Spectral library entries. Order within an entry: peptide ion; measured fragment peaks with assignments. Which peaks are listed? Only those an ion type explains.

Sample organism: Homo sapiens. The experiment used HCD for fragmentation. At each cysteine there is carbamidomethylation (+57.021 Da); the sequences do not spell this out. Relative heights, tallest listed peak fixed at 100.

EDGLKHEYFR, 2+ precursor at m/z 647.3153
751.352 (100.00) [y5+] 638.309 (86.70) [precursor-H2O++] 525.279 (44.55) [y8++] 879.443 (36.68) [y6+] 614.294 (29.69) [y4+]
485.251 (19.17) [y3+] 302.098 (17.74) [b3+] 175.119 (16.68) [y1+] 376.180 (15.42) [y5++] 440.225 (12.27) [y6++]
227.065 (9.53) [b2-H2O+] 110.071 (6.56) [immonium H] 582.792 (6.55) [y9++] 387.189 (6.44) [a4+] 662.331 (5.68) [b6-H2O+]
284.087 (5.07) [b3-H2O+] 954.420 (2.52) [b8-H2O+] 791.363 (2.32) [b7-H2O+] 245.076 (2.16) [b2+] 1049.552 (2.12) [y8+]
322.187 (2.07) [y2+] 496.765 (2.03) [y7++] 120.081 (1.98) [immonium F] 809.381 (1.97) [b7+] 1101.505 (1.95) [b9-H2O+]
136.075 (1.84) [immonium Y] 415.181 (1.70) [b4+] 267.111 (1.64) [internal-HE] 305.161 (1.61) [y2-NH3+]
Reliability: confident

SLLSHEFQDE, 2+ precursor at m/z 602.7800
173.129 (100.00) [a2+] 263.088 (62.50) [y2+] 201.124 (42.82) [b2+] 148.061 (33.62) [y1+] 942.476 (31.49) [b8+]
245.077 (22.55) [y2-H2O+] 814.413 (19.14) [b7+] 1057.498 (16.25) [b9+] 1004.432 (15.98) [y8+] 667.343 (14.38) [b6+]
130.051 (11.93) [y1-H2O+] 987.408 (9.89) [y8-NH3+] 120.081 (9.20) [immonium F] 373.139 (8.59) [y3-H2O+] 249.098 (7.80) [internal-HE-H2O]
891.349 (7.77) [y7+] 110.072 (6.20) [immonium H] 225.099 (5.69) [internal-SH] 520.289 (5.46) [b5-H2O+] 924.469 (5.20) [b8-H2O+]
391.147 (5.19) [y3+] 538.299 (2.86) [b5+] 804.316 (2.73) [y6+] 354.144 (2.72) [internal-SHE] 796.404 (2.69) [b7-H2O+]
649.335 (2.53) [b6-H2O+] 874.325 (2.35) [y7-NH3+] 986.429 (2.29) [y8-H2O+] 244.093 (1.85) [internal-QD] 786.416 (1.76) [a7+]
314.209 (1.71) [b3+] 267.109 (1.54) [internal-HE] 276.135 (1.50) [internal-FQ] 216.098 (1.12) [internal-QD-CO]
Reliability: confident

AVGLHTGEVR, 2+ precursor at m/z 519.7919
698.363 (100.00) [y6+] 561.304 (84.37) [y5+] 868.468 (71.56) [y8+] 274.189 (65.71) [y2+] 143.119 (60.86) [a2+]
434.738 (55.89) [y8++] 349.685 (55.47) [y6++] 228.136 (51.20) [b3+] 340.680 (42.14) [y6-H2O++] 460.255 (33.08) [y4+]
510.787 (26.49) [precursor-H2O++] 171.114 (24.23) [b2+] 110.072 (21.99) [immonium H] 313.225 (18.63) [a4+] 484.273 (16.94) [y9++]
175.120 (16.38) [y1+] 478.281 (16.20) [b5+] 765.392 (15.84) [b8+] 425.733 (15.49) [y8-H2O++] 450.285 (13.62) [a5+]
308.173 (10.50) [internal-GLH] 680.353 (8.03) [y6-H2O+] 406.227 (7.04) [y7++] 475.268 (6.93) [y9-H2O++] 579.328 (6.20) [b6+]
397.224 (5.96) [y7-H2O++] 239.116 (4.87) [internal-HT] 425.179 (4.83) [internal-HTGE] 747.383 (4.59) [b8-H2O+] 158.093 (4.39) [y1-NH3+]
341.221 (3.92) [b4+] 251.152 (3.87) [internal-LH] 257.162 (3.65) [y2-NH3+] 409.222 (3.31) [internal-GLHT] 850.452 (3.10) [y8-H2O+]
543.289 (3.03) [y5-H2O+] 737.398 (1.86) [a8+] 864.465 (1.72) [b9+] 187.073 (1.72) [internal-GE]
Reliability: confident

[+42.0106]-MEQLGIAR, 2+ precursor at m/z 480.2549
416.263 (100.00) [y4+] 529.347 (58.94) [y5+] 240.098 (31.64) [internal-EQ-H2O] 657.406 (31.01) [y6+] 786.449 (30.52) [y7+]
246.157 (29.79) [y2+] 258.109 (25.54) [internal-EQ] 174.059 (24.68) [b1+] 146.064 (21.94) [a1+] 303.102 (14.56) [b2+]
175.119 (14.18) [y1+] 640.381 (11.29) [y6-NH3+] 359.241 (9.18) [y3+] 431.160 (8.03) [b3+] 768.438 (7.64) [y7-H2O+]
229.130 (6.56) [y2-NH3+] 544.240 (3.52) [b4+] 385.214 (2.95) [y7-NH3++] 143.118 (2.86) [internal-LG-CO] 265.177 (2.69) [y5++]
399.235 (2.62) [y4-NH3+] 242.150 (2.12) [internal-QL] 171.113 (1.94) [internal-LG] 158.093 (1.85) [y1-NH3+] 512.323 (1.74) [y5-NH3+]
471.244 (1.70) [precursor-H2O++] 214.155 (1.57) [internal-QL-CO] 601.270 (1.51) [b5+] 299.173 (1.43) [internal-QLG] 285.091 (1.02) [b2-H2O+]
Reliability: confident

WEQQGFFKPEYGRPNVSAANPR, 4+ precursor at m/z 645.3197
764.386 (100.00) [y14++] 187.108 (16.30) [internal-VS] 651.339 (15.50) [y12++] 828.434 (13.38) [y8+] 1004.013 (12.96) [y18++]
798.065 (12.72) [y21+++] 901.968 (12.57) [y16++] 509.927 (9.97) [y14+++] 669.678 (9.30) [y18+++] 641.314 (8.68) [precursor-NH3++++ M+1]
715.861 (8.18) [y13++] 712.364 (7.50) [y19+++] 316.128 (7.49) [b2+] 925.483 (6.37) [y9+] 755.051 (6.37) [y20+++]
288.134 (6.29) [a2+] 276.171 (6.27) [internal-FK] 641.064 (5.73) [precursor-NH3++++] 444.187 (5.63) [b3+] 240.097 (4.94) [internal-EQ-H2O]
552.625 (4.53) [y15+++] 569.806 (3.75) [y11++] 255.145 (3.58) [y2-NH3+] 1068.040 (3.43) [y19++] 975.500 (3.36) [y17++]
612.240 (2.95) [b5-NH3+] 615.319 (2.91) [y6+] 555.216 (2.76) [b4-NH3+] 416.194 (2.69) [a3+] 257.124 (2.53) [internal-QQ]
227.102 (2.41) [internal-PE] 427.159 (2.38) [b3-NH3+] 272.172 (2.37) [y2+] 199.107 (2.31) [internal-PE-CO] 333.156 (2.07) [internal-QGF]
810.415 (1.82) [y8-H2O+] 572.245 (1.80) [b4+] 258.107 (1.75) [internal-EQ]
Reliability: confident